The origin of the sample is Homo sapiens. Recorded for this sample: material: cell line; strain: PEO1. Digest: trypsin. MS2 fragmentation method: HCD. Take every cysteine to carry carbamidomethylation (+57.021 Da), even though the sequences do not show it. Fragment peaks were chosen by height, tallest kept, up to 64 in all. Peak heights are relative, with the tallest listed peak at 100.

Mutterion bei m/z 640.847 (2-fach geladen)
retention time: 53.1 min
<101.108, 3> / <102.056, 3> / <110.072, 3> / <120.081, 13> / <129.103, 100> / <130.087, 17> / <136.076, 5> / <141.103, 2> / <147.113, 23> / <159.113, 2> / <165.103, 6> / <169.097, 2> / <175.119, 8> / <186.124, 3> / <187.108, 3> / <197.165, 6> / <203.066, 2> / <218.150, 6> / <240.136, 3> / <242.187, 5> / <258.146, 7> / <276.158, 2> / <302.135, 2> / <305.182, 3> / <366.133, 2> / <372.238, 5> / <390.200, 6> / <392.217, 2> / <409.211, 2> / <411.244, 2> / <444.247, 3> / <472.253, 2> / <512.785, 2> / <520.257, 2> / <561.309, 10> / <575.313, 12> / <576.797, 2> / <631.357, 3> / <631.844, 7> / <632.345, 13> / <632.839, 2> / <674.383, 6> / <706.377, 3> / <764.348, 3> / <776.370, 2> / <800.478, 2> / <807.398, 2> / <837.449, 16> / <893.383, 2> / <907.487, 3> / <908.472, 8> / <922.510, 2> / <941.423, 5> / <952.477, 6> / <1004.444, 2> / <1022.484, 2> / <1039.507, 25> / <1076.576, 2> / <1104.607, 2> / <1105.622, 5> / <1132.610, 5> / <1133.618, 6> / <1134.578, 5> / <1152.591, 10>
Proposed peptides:
#1 KLSDYVGKNEK: high, 99%
PTMs: none
Elemental formula: C56H93N15O19
Bond coverage: 9 of 10
Source protein: Cilia- and flagella-associated protein 298 (CFAP298, P57076)
Location: 203-213
Neutral mass: 1279.679 Da
Order taken from the database: G7-K8
Ion assignments:
<101.108, 3> <a1> / <102.056, 3> <immonium E> / <110.072, 3> <unknown> / <120.081, 13> <unknown> / <129.103, 100> <y1-H2O> / <130.087, 17> <y1-NH3> / <136.076, 5> <immonium Y> / <141.103, 2> <unknown> / <147.113, 23> <y1> / <159.113, 2> <unknown> / <165.103, 6> <unknown> / <169.097, 2> <unknown> / <175.119, 8> <unknown> / <186.124, 3> <internal GK> / <187.108, 3> <unknown> / <197.165, 6> <unknown> / <203.066, 2> <internal SD> / <218.150, 6> <unknown> / <240.136, 3> <unknown> / <242.187, 5> <b2> / <258.146, 7> <y2-H2O> / <276.158, 2> <y2> / <302.135, 2> <unknown> / <305.182, 3> <unknown> / <366.133, 2> <internal SDY> / <372.238, 5> <unknown> / <390.200, 6> <y3> / <392.217, 2> <unknown> / <409.211, 2> <unknown> / <411.244, 2> <unknown> / <444.247, 3> <b4> / <472.253, 2> <unknown> / <512.785, 2> <unknown> / <520.257, 2> <y9(2+)> / <561.309, 10> <unknown> / <575.313, 12> <y5> / <576.797, 2> <y10(2+)> / <631.357, 3> <unknown> / <631.844, 7> <prec-H2O(2+)> / <632.345, 13> <unknown> / <632.839, 2> <unknown> / <674.383, 6> <y6> / <706.377, 3> <b6> / <764.348, 3> <unknown> / <776.370, 2> <unknown> / <800.478, 2> <unknown> / <807.398, 2> <unknown> / <837.449, 16> <y7> / <893.383, 2> <unknown> / <907.487, 3> <unknown> / <908.472, 8> <unknown> / <922.510, 2> <unknown> / <941.423, 5> <unknown> / <952.477, 6> <y8> / <1004.444, 2> <unknown> / <1022.484, 2> <y9-NH3> / <1039.507, 25> <y9> / <1076.576, 2> <unknown> / <1104.607, 2> <unknown> / <1105.622, 5> <unknown> / <1132.610, 5> <unknown> / <1133.618, 6> <unknown> / <1134.578, 5> <b10> / <1152.591, 10> <y10>